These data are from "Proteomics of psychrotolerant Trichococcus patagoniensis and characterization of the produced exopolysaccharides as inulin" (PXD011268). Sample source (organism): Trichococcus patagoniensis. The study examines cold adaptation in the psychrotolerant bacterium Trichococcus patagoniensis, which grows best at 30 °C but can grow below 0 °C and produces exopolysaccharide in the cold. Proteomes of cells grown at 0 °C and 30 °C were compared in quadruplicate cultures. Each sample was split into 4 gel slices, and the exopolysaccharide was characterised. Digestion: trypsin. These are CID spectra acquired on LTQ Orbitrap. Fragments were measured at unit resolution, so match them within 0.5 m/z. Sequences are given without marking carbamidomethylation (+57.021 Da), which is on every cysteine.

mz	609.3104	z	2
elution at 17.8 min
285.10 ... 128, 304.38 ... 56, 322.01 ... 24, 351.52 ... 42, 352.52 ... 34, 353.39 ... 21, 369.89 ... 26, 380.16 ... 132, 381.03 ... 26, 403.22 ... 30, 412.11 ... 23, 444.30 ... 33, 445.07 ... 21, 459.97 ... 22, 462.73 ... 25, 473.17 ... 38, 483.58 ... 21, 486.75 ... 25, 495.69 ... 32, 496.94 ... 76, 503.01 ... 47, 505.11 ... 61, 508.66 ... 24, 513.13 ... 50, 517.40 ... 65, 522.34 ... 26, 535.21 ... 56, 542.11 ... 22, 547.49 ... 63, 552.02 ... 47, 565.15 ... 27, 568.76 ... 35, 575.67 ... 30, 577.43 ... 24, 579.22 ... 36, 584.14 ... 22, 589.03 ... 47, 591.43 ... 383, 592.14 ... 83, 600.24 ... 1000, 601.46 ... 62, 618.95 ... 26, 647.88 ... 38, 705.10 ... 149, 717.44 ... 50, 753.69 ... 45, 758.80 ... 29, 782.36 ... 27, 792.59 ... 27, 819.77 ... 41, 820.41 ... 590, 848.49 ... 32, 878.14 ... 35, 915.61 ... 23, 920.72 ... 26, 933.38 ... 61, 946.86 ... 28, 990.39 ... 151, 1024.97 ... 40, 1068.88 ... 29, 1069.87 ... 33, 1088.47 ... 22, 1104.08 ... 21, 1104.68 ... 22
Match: INGIDTSNVER [99%]
PTMs: none
Formula: C49H84N16O20
Calculated mass: 1216.6048 Da
Precursor error: +1.2 ppm
Bond coverage: 6 of 10
Protein match: Ribokinase (rbsK, A0A2T5INJ7)
Protein positions: 76-86
Species: Trichococcus patagoniensis
Neutral mass: 1216.606 Da
Order not shown by the fragments: I1-N2, T6-S7, V9-R11
Fragment annotation: 403.22 y3, 517.40 y4, 705.10 y6, 820.41 y7, 933.38 y8, 990.39 y9, 285.10 b3, 513.13 b5, 380.16 b4-H2O, 600.24 prec-H2O++